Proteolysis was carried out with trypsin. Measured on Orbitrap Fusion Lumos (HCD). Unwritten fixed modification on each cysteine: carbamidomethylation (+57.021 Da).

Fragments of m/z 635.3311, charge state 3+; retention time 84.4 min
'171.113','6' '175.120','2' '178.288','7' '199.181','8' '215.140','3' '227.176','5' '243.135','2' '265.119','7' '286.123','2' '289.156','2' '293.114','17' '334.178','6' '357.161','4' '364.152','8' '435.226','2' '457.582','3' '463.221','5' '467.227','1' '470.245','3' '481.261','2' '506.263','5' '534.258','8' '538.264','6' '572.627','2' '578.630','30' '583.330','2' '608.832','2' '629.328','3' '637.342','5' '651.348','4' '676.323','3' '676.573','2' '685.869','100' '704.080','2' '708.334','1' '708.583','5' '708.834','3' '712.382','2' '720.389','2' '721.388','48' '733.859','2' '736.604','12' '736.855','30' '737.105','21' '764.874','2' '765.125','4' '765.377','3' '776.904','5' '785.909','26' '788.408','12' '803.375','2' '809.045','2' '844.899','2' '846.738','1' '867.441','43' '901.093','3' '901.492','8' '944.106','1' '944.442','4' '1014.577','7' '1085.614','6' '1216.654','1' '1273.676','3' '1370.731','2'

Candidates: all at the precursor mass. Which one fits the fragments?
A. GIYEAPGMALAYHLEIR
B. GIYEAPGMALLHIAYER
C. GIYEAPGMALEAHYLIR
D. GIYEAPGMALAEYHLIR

B, namely GIYEAPGMALLHIAYER.

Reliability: firm
Explained peaks: 175.12 [y1+]; 467.23 [y3+]; 538.26 [y4+]; 651.35 [y5+]; 788.41 [y6+]; 901.49 [y7+]; 1014.58 [y8+]; 1085.61 [y9+]; 1216.65 [y10+]; 608.83 [y10++]; 1273.68 [y11+]; 637.34 [y11++]; 1370.73 [y12+]; 685.87 [y12++]; 721.39 [y13++]; 785.91 [y14++]; 867.44 [y15++]; 578.63 [y15+++]; 171.11 [b2+]; 334.18 [b3+]; 463.22 [b4+]; 534.26 [b5+]; 712.38 [y13-H2O++]; 776.90 [y14-H2O++]; 435.23 [a4+]; 506.26 [a5+]; 629.33 [p-H2O+++]; 199.18 [int LL-CO]; 227.18 [int LL]; 265.12 [int YE-CO]; 286.12 [int PGM]; 293.11 [int YE]; 357.16 [int APGM]; 364.15 [int YEA]; 470.25 [int PGMAL]; 583.33 [int PGMALL]